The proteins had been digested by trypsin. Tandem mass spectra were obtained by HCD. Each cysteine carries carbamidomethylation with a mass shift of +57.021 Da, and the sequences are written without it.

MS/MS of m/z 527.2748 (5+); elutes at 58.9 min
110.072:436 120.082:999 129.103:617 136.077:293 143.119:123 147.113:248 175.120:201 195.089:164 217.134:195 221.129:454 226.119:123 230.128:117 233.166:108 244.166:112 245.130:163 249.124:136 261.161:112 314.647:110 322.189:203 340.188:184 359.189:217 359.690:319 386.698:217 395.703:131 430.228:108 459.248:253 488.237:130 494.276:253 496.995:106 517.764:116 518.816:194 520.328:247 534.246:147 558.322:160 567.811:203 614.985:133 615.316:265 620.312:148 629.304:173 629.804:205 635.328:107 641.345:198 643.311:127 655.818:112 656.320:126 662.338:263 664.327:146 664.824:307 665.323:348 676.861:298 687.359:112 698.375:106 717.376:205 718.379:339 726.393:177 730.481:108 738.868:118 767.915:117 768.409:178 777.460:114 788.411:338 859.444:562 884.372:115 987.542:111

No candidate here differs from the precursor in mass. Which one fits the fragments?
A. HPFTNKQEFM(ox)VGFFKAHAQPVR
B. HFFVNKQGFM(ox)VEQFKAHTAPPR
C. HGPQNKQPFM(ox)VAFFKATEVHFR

Answer: C
b and y ions that find a matching peak: 2 for A, 2 for B and 21 for C.

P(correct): 0.99
Peak identities: 175.120 -> y1; 322.189 -> y2; 459.248 -> y3; 230.128 -> y3 2+; 558.322 -> y4; 687.359 -> y5; 788.411 -> y6; 859.444 -> y7; 430.228 -> y7 2+; 987.542 -> y8; 494.276 -> y8 2+; 567.811 -> y9 2+; 641.345 -> y10 2+; 676.861 -> y11 2+; 726.393 -> y12 2+; 614.985 -> y15 3+; 195.089 -> b2; 534.246 -> b5; 662.338 -> b6; 395.703 -> b7 2+; 517.764 -> b9 2+; 386.698 -> b7-H2O 2+; 217.134 -> int. PF-CO; 226.119 -> int. PQ; 245.130 -> int. PF; 110.072 -> imm. H; 120.082 -> imm. F; 615.316 -> y15 3+ iso1